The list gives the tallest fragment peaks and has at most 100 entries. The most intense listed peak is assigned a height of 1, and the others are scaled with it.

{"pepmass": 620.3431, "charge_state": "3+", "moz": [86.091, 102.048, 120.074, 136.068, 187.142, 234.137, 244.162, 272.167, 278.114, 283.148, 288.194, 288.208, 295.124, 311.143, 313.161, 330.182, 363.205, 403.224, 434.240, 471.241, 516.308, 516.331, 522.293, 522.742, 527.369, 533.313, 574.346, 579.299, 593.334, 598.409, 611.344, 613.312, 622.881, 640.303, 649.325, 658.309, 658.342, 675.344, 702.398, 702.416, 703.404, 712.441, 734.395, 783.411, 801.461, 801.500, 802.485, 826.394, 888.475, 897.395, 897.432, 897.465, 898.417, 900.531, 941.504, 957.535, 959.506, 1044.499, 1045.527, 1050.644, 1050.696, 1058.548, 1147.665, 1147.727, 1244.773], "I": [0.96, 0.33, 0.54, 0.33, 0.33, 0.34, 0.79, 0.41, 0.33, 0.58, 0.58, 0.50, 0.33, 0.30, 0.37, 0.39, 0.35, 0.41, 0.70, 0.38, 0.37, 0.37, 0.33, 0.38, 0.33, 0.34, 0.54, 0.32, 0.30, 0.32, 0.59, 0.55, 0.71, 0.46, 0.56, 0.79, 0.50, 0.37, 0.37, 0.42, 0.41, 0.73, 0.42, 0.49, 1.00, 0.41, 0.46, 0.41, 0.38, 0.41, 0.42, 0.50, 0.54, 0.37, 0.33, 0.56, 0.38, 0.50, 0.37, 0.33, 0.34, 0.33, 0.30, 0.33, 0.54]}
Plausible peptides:
#1 LTGEPLYNAVVWLDLR (45%)
#2 ITGEPLYNAVVWLDLR (45%)
The sequence fits with Ile and with Leu.
Neutral mass: 1858.007 Da
Ion assignments for the first candidate: 801.461 = y(6), 244.162 = a(3), 611.344 = b(6), 288.208 = y(2), 403.224 = y(3), 702.398 = y(5), 516.308 = y(4), 900.531 = y(7), 1058.548 = b(10), 187.142 = a(2), 593.334 = b(6)-18

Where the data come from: Organism: Homo sapiens. The sample: strain: TIG-120; material: dermal fibroblast cells. The proteins were cleaved with trypsin. Run on TripleTOF 5600.